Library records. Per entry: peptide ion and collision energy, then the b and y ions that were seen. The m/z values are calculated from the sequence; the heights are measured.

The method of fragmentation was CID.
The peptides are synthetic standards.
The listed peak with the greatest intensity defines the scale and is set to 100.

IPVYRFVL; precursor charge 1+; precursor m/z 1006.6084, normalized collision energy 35
310.213 4 b3
378.239 2 y3
473.276 4 b4
534.340 8 y4
629.377 41 b5
697.403 20 y5
776.445 31 b6
796.472 8 y6
875.514 54 b7
893.524 100 y7

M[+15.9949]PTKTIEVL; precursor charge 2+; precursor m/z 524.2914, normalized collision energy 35
231.170 10 y2
245.095 9 b2
360.213 2 y3
409.210 10 b7^2
450.774 12 y8^2
458.744 100 b8^2
474.238 2 b4
575.286 1 b5
688.370 6 b6
702.440 3 y6
803.487 7 y7
817.412 27 b7
900.540 3 y8
916.481 16 b8

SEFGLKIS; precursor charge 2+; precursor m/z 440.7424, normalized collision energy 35
217.082 52 b2
219.134 8 y2
331.679 1 b6^2
332.705 14 y6^2
347.229 15 y3
364.150 14 b3
388.221 7 b7^2
397.226 2 y7^2
421.172 4 b4
460.313 5 y4
517.334 32 y5
534.256 13 b5
662.351 13 b6
664.403 100 y6
775.435 29 b7

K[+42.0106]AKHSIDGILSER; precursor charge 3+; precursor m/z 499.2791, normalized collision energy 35
175.119 4 y1
185.626 1 b3^2
242.150 4 b2
252.642 1 y4^2
254.156 1 b4^2
297.672 10 b5^2
304.162 1 y2
337.695 1 y6^2
354.214 33 b6^2
370.245 2 b3
391.194 13 y3
395.209 4 y7^2
411.727 100 b7^2
440.238 9 b8^2
451.751 4 y8^2
504.278 17 y4
507.304 2 b4
553.322 7 b10^2
563.796 3 y10^2
594.336 10 b5
596.838 1 b11^2
617.362 8 y5
627.844 4 y11^2
661.359 6 b12^2
663.362 3 y12^2
674.383 67 y6
707.420 7 b6
789.410 57 y7
822.447 2 b7
879.468 2 b8
902.494 1 y8

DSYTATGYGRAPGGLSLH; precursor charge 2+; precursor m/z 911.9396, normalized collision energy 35
269.161 2 y2
356.193 11 y3
366.130 3 b3
454.259 2 y9^2
467.177 4 b4
469.277 3 y4
482.770 2 y10^2
526.298 10 y5
536.738 2 b10^2
538.214 4 b5
564.301 2 y11^2
572.257 2 b11^2
583.320 8 y6
592.812 7 y12^2
620.783 2 b12^2
639.262 4 b6
643.336 15 y13^2
649.294 2 b13^2
677.805 3 b14^2
678.855 19 y14^2
680.373 65 y7
696.284 5 b7
729.378 27 y15^2
734.347 10 b15^2
751.410 22 y8
777.863 8 b16^2
810.910 25 y16^2
834.405 9 b17^2
854.426 100 y17^2
859.347 16 b8
916.368 1 b9
964.532 49 y10
1072.469 32 b10
1127.596 23 y11
1143.506 88 b11
1184.617 47 y12
1240.559 5 b12
1285.665 39 y13
1297.581 8 b13
1354.602 6 b14
1356.702 13 y14
1457.750 4 y15
1467.686 27 b15
1554.718 16 b16
1667.802 75 b17

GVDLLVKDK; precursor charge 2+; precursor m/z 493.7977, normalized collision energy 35
147.113 5 y1
157.097 15 b2
245.155 3 y4^2
262.140 35 y2
272.124 56 b3
358.239 13 y6^2
385.208 24 b4
390.235 29 y3
415.753 61 y7^2
465.287 9 y8^2
489.303 7 y4
498.292 8 b5
597.361 17 b6
602.387 100 y5
715.471 49 y6
725.456 1 b7
830.498 96 y7
840.483 29 b8

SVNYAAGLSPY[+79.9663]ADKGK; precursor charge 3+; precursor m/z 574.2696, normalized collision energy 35
187.108 6 b2
301.151 3 b3
429.691 4 y7^2
464.214 4 b4
473.208 5 y8^2
529.750 1 y9^2
535.251 2 b5
558.260 6 y10^2
593.779 8 y11^2
629.297 22 y12^2
710.829 17 y13^2
759.337 8 b14^2
767.851 100 y14^2
776.394 14 b8
787.848 1 b15^2
858.376 2 y7
945.408 1 y8

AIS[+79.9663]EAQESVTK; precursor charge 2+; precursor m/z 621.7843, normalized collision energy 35
185.128 10 b2
248.160 24 y2
346.185 1 y6^2
347.229 14 y3
352.127 15 b3
434.261 60 y4
481.169 82 b4
529.724 11 y9^2
552.207 19 b5
563.304 100 y5
586.266 11 y10^2
680.265 14 b6
691.362 56 y6
762.399 62 y7
809.308 16 b7
891.442 24 y8
896.340 2 b8
995.408 2 b9
1058.440 80 y9
1096.456 7 b10